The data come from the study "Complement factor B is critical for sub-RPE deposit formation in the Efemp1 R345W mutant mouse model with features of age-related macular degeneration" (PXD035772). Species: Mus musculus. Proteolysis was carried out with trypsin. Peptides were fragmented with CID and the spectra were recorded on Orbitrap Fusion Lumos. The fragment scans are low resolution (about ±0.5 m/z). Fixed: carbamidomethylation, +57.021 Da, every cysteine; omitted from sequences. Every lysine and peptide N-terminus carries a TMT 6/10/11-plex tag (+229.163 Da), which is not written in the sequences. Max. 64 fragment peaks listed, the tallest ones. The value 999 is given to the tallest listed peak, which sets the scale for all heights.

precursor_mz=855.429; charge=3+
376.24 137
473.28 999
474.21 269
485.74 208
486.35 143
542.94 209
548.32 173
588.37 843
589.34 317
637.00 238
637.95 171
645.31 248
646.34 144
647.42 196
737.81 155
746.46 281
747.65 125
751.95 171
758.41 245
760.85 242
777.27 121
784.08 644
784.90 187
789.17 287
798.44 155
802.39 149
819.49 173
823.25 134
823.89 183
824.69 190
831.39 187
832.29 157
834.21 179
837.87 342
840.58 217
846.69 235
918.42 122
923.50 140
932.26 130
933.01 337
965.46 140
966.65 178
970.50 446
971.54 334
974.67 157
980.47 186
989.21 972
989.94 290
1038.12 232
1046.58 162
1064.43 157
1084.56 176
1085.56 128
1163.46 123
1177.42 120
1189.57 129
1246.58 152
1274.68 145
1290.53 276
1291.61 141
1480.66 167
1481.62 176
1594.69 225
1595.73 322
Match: CVGVGESDGSIW(kyn)NPDGIDPK [0.90]
Modifications: oxidation to kynurenine on W12 | Theoretical neutral mass: 2563.2630 Da | Cleavages seen: 13 of 19 | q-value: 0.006 | Source protein: Glutamate dehydrogenase 1, mitochondrial (Glud1, P26443) | Residues: 327-346 | Neutral mass: 2563.265 Da
Fragment ions: 376.24 (y(1)+) | 473.28 (y(2)+) | 474.21 (y(2)+ iso1) | 485.74 (y(7)++) | 542.94 (y(8)++) | 588.37 (y(3)+) | 637.00 (b(11)-H2O++) | 645.31 (b(4)+) | 737.81 (y(11)++) | 758.41 (y(5)+) | 823.89 (y(13)++) | 831.39 (b(6)+) | 846.69 (b(14)++) | 918.42 (b(7)+) | 932.26 (b(16)++ or y(15)++) | 970.50 (y(7)+) | 971.54 (y(7)+ iso1) | 989.21 (b(17)++) | 1046.58 (b(18)++) | 1084.56 (y(8)+) | 1085.56 (y(8)+ iso1) | 1177.42 (b(10)+) | 1274.68 (y(9)+) | 1290.53 (b(11)+) | 1291.61 (b(11)+ iso1) | 1480.66 (b(12)+) | 1481.62 (b(12)+ iso1) | 1594.69 (b(13)+)